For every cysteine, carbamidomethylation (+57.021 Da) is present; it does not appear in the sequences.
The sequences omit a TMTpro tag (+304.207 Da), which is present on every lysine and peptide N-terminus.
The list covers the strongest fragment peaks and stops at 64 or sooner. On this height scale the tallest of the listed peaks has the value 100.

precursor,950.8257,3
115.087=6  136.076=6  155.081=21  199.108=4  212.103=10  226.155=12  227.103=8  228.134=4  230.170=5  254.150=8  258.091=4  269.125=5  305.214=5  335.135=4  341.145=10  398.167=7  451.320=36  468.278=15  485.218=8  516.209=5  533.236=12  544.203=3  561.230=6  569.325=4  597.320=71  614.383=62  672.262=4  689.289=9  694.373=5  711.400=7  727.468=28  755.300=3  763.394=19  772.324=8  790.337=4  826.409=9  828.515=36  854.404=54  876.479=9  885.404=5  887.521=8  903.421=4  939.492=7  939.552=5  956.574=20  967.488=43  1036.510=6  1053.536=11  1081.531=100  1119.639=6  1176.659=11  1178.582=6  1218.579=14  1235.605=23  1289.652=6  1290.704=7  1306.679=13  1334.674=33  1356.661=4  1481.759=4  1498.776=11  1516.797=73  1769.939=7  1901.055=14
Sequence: YEPCLNPGVPENGYQTLYK
Confidence: 0.99
Modified residues: only the fixed ones
Monoisotopic mass: 2849.4555 Da
Share of listed intensity explained: 85%
Organism: Rattus norvegicus
Observed mass: 2849.455 Da
Order not fixed by the main ion series: P10-E11
Matched peaks: {"b6": 1081.531, "y10": 1516.797, "b2": 597.320, "y2": 614.383, "b4": 854.404, "b5": 967.488, "y1": 451.320, "y4": 828.515, "b9": 1334.674, "y3": 727.468, "b8": 1235.605, "PG internal": 155.081, "y5": 956.574, "b1": 468.278, "b8-NH3": 1218.579, "a9": 1306.679, "y10-H2O": 1498.776, "a6": 1053.536, "y7": 1176.659, "NP internal": 212.103, "PEN internal": 341.145, "a4": 826.409, "PENGYQ internal": 689.289, "PCLN internal": 485.218, "EP internal": 227.103, "PGV internal": 254.150, "y13": 1769.939, "a5": 939.492, "y8": 1290.704, "PENG internal": 398.167, "y6": 1119.639, "PENGY internal": 561.230, "imm. Y": 136.076, "b7": 1178.582, "b3": 694.373, "y5-NH3": 939.552, "whole tag": 305.214, "NPG internal": 269.125, "LN internal": 228.134, "a2": 569.325, "NGY internal": 335.135, "EP-CO internal": 199.108, "PC internal": 258.091}

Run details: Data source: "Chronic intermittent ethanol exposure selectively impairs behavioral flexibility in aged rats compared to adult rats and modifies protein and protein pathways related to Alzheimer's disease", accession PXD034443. This one is from Rattus norvegicus. The sample: material: hippocampus; time: young adult (8 weeks old at start); tmt mix: ethanol gavage and water gavage rats; fraction: 1. Enzymatic digestion was performed using trypsin. Measured on Q Exactive HF.